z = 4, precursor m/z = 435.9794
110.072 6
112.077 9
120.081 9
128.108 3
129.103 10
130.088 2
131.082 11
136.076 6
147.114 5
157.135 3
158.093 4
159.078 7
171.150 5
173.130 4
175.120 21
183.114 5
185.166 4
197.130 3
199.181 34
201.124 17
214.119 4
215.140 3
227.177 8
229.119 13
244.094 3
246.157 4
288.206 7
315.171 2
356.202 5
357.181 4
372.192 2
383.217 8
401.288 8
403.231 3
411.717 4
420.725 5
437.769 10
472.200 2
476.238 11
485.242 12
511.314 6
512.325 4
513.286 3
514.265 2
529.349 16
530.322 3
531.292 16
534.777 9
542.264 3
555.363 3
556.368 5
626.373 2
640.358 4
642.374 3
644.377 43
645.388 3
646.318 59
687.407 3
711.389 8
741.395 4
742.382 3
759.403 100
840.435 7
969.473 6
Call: SAGK(+27.99)TSLVEEAEKHAR
Reliability: very low
Other contenders: (+27.99)-SAGKTSLVEEAEKHAR - very low; S(+27.99)AGKTSLVEEAEKHAR - very low; SAGKTS(+27.99)LVEEAEKHAR - very low
Positional isomers that this scan does not fully resolve.
Protein: Laminin subunit alpha-3 (LAMA3, Q16787); Organism: Homo sapiens
Fragment annotation, taking the likeliest candidate:
110.072 6 immonium H
112.077 9 unassigned
120.081 9 unassigned
128.108 3 unassigned
129.103 10 unassigned
130.088 2 unassigned
131.082 11 a2
136.076 6 unassigned
147.114 5 unassigned
157.135 3 unassigned
158.093 4 y1-NH3
159.078 7 b2
171.150 5 unassigned
173.130 4 unassigned
175.120 21 y1
183.114 5 unassigned
185.166 4 unassigned
197.130 3 unassigned
199.181 34 unassigned
201.124 17 unassigned
214.119 4 y5^3
215.140 3 unassigned
227.177 8 unassigned
229.119 13 unassigned
244.094 3 unassigned
246.157 4 y2
288.206 7 unassigned
315.171 2 internal GK(+27.99)T
356.202 5 y6^2
357.181 4 unassigned
372.192 2 b4
383.217 8 y3
401.288 8 unassigned
403.231 3 unassigned
411.717 4 y7-H2O^2
420.725 5 y7^2
437.769 10 unassigned
472.200 2 unassigned
476.238 11 y8-H2O^2
485.242 12 y8^2
511.314 6 y4
512.325 4 unassigned
513.286 3 unassigned
514.265 2 unassigned
529.349 16 unassigned
530.322 3 unassigned
531.292 16 unassigned
534.777 9 y9^2
542.264 3 b6-H2O
555.363 3 unassigned
556.368 5 unassigned
626.373 2 unassigned
640.358 4 y5
642.374 3 unassigned
644.377 43 unassigned
645.388 3 unassigned
646.318 59 unassigned
687.407 3 unassigned
711.389 8 y6
741.395 4 unassigned
742.382 3 unassigned
759.403 100 unassigned
840.435 7 y7
969.473 6 y8

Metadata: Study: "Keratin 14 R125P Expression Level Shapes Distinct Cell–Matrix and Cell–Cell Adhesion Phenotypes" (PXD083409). Species: Homo sapiens. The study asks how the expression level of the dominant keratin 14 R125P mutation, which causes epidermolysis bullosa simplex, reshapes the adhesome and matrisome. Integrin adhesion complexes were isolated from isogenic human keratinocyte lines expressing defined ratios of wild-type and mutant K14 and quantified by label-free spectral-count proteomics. Cells grown 72 h, crosslinked with DTBP, lysed in RIPA, cell bodies washed off, adhesion complexes scraped, acetone-precipitated, in-gel trypsin digested; nanoLC-MS/MS (UltiMate 3000, Q Exactive HF, 60 min gradient), Mascot/Scaffold spectral counting. Recorded for this sample: material: integrin adhesion complexes from keratinocytes; time: 72 h culture; extract: DTBP-crosslinked integrin adhesion complex isolation, in-gel trypsin digestion. Proteolysis: trypsin. The data come from Q Exactive HF.